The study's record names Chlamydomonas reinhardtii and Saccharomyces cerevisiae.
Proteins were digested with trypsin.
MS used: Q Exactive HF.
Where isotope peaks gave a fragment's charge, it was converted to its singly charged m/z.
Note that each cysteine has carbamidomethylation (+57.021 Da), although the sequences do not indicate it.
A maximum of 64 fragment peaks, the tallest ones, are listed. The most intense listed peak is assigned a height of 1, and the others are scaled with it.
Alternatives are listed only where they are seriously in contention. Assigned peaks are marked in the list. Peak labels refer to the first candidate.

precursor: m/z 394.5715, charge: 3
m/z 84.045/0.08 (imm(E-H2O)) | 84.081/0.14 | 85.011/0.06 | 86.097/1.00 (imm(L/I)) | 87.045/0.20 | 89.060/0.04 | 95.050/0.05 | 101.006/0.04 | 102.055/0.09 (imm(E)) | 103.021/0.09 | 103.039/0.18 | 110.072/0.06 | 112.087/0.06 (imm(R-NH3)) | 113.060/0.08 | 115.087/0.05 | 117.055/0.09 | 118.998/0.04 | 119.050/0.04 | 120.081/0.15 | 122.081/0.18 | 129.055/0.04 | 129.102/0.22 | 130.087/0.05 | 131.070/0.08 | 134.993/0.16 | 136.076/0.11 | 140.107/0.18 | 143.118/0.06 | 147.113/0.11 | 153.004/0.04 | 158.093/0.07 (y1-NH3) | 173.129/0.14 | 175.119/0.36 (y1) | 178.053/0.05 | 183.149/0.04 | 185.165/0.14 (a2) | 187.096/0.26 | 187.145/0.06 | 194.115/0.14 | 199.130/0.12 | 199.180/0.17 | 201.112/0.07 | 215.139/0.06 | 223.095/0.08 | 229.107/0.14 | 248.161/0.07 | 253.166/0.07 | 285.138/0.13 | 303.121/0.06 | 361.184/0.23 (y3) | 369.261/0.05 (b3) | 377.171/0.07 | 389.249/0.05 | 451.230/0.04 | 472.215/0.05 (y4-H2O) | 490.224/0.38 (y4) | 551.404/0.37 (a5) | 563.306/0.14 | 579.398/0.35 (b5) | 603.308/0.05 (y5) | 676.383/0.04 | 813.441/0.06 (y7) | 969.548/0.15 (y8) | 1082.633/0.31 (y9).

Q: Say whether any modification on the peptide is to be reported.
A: No modifications to list.

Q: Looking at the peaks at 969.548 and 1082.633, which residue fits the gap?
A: For a gap of 113.085, the match is leucine or isoleucine (L/I), with residue mass 113.084.

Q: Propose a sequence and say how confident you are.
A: VLRPIIEGER
Certainty: 0.99

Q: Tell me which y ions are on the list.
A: y1, y3, y4, y5, y7, y8 and y9.

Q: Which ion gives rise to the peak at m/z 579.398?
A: What appears at m/z 579.398 is b5, namely the first 5 residues (VLRPI), charge 1+.